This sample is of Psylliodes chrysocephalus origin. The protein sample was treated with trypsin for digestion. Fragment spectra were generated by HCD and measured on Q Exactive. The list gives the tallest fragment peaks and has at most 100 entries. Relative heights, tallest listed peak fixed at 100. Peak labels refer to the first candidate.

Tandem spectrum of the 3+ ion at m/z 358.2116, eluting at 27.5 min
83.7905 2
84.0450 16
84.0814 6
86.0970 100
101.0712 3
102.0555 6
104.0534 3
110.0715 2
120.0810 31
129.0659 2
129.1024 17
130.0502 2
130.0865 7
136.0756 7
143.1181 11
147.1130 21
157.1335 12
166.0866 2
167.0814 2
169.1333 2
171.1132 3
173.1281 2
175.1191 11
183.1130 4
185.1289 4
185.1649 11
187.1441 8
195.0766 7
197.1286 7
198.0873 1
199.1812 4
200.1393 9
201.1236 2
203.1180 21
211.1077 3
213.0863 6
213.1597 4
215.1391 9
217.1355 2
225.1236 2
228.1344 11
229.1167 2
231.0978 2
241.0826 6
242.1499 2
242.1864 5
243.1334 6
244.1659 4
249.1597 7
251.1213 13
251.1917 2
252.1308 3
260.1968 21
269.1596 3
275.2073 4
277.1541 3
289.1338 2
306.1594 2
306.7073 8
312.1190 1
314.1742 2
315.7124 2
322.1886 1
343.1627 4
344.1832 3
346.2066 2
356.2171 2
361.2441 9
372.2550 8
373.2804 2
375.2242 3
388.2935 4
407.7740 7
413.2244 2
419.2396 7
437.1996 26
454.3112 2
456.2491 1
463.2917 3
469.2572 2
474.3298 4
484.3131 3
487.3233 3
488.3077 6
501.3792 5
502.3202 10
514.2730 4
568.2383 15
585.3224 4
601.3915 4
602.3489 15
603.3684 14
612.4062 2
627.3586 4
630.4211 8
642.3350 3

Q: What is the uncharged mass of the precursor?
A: By the relation M = (m/z − 1.00728) × 3, M is 1071.613 Da.

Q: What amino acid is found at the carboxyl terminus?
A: Lysine, i.e. K.

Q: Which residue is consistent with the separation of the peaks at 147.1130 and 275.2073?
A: They sit 128.0943 apart, and that matches lysine (K) (residue mass 128.0950).

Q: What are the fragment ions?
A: y1 +K 147.1130; y2 +K 275.2073; y3 +L 388.2935; y4 +L 501.3792; y4++ 251.1917; y5 +E 630.4211; y5++ 315.7124; y6++ +L 372.2550; y7++ +A 407.7740; y1-H2O 129.1024; y1-NH3 130.0865; y5-H2O 612.4062; y5-H2O++ 306.7073; y8-H2O++ 463.2917; b2-H2O 241.0826; b3-H2O 312.1190; a1 102.0555; a2 231.0978; int(EAL) 314.1742; int(LEL) 356.2171; int(ELLK) 484.3131; imm E-H2O 84.0450; imm K-NH3 84.0814; imm L/I 86.0970

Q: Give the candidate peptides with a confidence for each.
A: EEALELLKK (99%)

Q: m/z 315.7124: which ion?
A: You are looking at y5++ at m/z 315.7124, which corresponds to the last 5 residues (ELLKK), charge 2+.

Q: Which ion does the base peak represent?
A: Assignment for m/z 86.0970: imm L/I, i.e. the immonium ion of leucine or isoleucine.